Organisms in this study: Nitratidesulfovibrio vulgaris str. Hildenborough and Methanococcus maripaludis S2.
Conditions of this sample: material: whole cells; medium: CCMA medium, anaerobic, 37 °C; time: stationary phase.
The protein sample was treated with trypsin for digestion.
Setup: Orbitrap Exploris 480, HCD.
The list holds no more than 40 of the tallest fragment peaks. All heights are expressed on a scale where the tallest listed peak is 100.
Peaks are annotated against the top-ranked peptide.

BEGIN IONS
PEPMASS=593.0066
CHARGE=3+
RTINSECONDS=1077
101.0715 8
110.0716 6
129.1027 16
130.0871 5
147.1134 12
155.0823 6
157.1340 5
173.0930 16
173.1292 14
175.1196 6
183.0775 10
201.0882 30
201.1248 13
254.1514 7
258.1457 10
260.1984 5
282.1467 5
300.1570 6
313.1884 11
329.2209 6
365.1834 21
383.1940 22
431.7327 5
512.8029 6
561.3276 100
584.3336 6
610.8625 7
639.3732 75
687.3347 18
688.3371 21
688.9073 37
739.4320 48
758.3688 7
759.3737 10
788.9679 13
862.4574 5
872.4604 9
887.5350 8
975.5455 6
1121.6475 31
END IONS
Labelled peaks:
147.1134 → y1
260.1984 → y2
887.5350 → y8
512.8029 → y9 2+
1121.6475 → y10
561.3276 → y10 2+
610.8625 → y11 2+
639.3732 → y12 2+
688.9073 → y13 2+
739.4320 → y14 2+
788.9679 → y15 2+
201.0882 → b2
300.1570 → b3
129.1027 → y1-H2O
130.0871 → y1-NH3
183.0775 → b2-H2O
282.1467 → b3-H2O
383.1940 → b4-H2O
872.4604 → b9-H2O
173.0930 → a2
173.1292 → internal VT-CO
201.1248 → internal VT
254.1514 → internal GVP
258.1457 → internal TVG
110.0716 → imm H
Plausible peptides: {"EAVTVGVPHATRGEIIK": "firm"}
Modified residues: none
Theoretical neutral mass: 1775.9894 Da
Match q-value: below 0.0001
Source protein: Long-chain-fatty-acid--CoA ligase (fadD, Q72C31)
Species: Nitratidesulfovibrio vulgaris
Measured neutral mass: 1775.998 Da
Order taken from the database: E1-A2, A10-I15